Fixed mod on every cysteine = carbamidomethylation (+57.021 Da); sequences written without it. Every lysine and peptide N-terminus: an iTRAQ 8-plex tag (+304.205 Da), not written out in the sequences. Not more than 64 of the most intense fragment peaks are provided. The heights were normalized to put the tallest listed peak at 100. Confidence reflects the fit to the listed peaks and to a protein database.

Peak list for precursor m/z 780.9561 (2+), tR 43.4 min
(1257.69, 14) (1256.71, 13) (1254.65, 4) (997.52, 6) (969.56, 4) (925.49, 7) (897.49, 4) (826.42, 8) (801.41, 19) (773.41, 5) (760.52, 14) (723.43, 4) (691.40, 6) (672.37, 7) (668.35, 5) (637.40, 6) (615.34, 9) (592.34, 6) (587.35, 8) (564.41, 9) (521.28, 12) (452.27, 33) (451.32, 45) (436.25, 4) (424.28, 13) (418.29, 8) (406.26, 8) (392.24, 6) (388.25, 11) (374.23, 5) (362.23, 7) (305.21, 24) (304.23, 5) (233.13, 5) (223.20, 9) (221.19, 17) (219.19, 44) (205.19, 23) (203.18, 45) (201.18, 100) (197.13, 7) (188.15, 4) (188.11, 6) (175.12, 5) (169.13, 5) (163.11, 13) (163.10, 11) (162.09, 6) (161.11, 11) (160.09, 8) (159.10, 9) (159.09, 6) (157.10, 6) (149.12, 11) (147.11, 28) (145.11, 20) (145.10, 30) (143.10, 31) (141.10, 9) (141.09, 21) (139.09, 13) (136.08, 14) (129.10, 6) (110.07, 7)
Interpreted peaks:
* 451.32 = y1
* 564.41 = y2
* 760.52 = y4
* 452.27 = b1
* 615.34 = b2
* 672.37 = b3
* 801.41 = b4
* 997.52 = b6
* 424.28 = a1
* 587.35 = a2
* 773.41 = a4
* 136.08 = immonium Y
Call: FYGEPVIK
How sure: good
Competing matches: TEHEPVIK, speculative
Elemental formula: C61[13C]14H117N15[15N]2O18 | Calculated monoisotopic mass: 1559.9173 Da | Mass error: -12.6 ppm | Bonds covered: 6 of 7 | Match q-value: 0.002 | Protein match: Saccharopine dehydrogenase-like oxidoreductase (SCCPDH, Q8NBX0) | Protein positions: 104-111 | Taxon: Homo sapiens | Precursor neutral mass: 1559.898 Da | Order taken from the database: P5-V6

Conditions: Species sampled: Homo sapiens. Digestion enzyme: trypsin. Source instrument: Q Exactive.